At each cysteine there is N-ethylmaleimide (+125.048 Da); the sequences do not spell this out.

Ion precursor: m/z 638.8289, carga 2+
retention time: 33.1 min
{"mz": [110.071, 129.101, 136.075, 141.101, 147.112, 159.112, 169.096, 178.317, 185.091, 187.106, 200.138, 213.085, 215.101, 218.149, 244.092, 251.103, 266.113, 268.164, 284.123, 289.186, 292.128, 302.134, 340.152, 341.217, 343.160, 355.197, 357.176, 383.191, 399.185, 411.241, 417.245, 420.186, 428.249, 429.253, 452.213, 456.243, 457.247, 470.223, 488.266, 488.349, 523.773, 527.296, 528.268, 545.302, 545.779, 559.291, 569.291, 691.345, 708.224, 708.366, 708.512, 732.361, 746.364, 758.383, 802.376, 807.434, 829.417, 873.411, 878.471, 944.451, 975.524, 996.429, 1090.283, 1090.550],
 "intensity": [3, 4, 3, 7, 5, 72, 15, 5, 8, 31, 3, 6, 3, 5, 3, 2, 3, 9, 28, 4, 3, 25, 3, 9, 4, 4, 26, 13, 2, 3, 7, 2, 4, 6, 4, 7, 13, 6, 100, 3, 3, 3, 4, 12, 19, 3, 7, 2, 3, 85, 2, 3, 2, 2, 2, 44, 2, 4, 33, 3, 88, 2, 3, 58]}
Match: SVDPAVYQQAAK (confidence 0.99)
Elemental formula: C56H89N15O19
Precursor mass error: -2.1 ppm
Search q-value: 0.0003
Stretches of unproven order: S1-V2
Peak identities: 147.11 is y1, 218.15 is y2, 289.19 is y3, 417.25 is y4, 545.30 is y5, 708.37 is y6, 807.43 is y7, 878.47 is y8, 975.52 is y9, 488.27 is y9(2+), 1090.55 is y10, 545.78 is y10(2+), 187.11 is b2, 302.13 is b3, 399.19 is b4, 470.22 is b5, 569.29 is b6, 732.36 is b7, 129.10 is y1-H2O, 200.14 is y2-H2O, 691.35 is y6-NH3, 169.10 is b2-H2O, 284.12 is b3-H2O, 452.21 is b5-H2O, 159.11 is a2, 185.09 is int. DP-CO, 213.09 is int. DP, 215.10 is int. VD, 268.16 is int. PAV, 292.13 is int. YQ, 383.19 is int. VDPA, 420.19 is int. YQQ, 136.08 is imm. Y

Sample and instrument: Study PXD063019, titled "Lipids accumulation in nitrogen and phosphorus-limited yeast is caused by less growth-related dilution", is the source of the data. Species listed for the study: Yarrowia lipolytica and Rhodotorula toruloides. Recorded for this sample: strain: IFO0880; material: cells; method: label-free data-dependent acquisition, Orbitrap Fusion Lumos. Enzyme: trypsin. Ions fragmented via HCD.